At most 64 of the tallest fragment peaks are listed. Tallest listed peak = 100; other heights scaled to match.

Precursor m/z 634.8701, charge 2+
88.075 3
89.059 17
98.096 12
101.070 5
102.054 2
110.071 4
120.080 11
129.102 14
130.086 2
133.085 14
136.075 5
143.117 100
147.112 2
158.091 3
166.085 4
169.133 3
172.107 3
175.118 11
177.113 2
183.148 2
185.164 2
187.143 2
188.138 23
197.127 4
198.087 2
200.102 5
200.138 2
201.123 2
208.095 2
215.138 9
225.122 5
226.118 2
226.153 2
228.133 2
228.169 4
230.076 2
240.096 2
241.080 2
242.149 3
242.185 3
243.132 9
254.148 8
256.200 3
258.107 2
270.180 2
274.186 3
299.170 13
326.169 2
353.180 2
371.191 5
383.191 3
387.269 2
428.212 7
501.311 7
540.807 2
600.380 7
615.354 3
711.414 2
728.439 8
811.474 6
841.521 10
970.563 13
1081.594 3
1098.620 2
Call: (cam)-LQELQVNLVR
Estimated confidence: very likely
Mods: carbamidomethylation on the N-terminus
Monoisotopic mass: 1267.7248 Da
Mass error: +0.6 ppm
Explained intensity: 57%
Bonds covered: 9 of 9
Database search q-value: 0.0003
Measured neutral mass: 1267.726 Da
Residues the ladder does not order: none
Fragment annotation: 101.070 imm Q | 102.054 imm E | 143.117 a(1) | 158.091 y(1)-17 | 175.118 y(1) | 200.138 int QV-28 | 215.138 int EL-28 | 225.122 int EL-18 | 228.133 int QV | 240.096 int QE-18 | 242.149 int LQ | 243.132 int EL | 258.107 int QE | 274.186 y(2) | 299.170 b(2) | 353.180 int QEL-18 | 371.191 int QEL | 387.269 y(3) | 428.212 b(3) | 501.311 y(4) | 540.807 y(9)-18^2 | 600.380 y(5) | 711.414 y(6)-17 | 728.439 y(6) | 841.521 y(7) | 970.563 y(8) | 1081.594 y(9)-17 | 1098.620 y(9)

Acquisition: The sample: genotype: wild type. Enzyme: trypsin. Acquired with HCD fragmentation.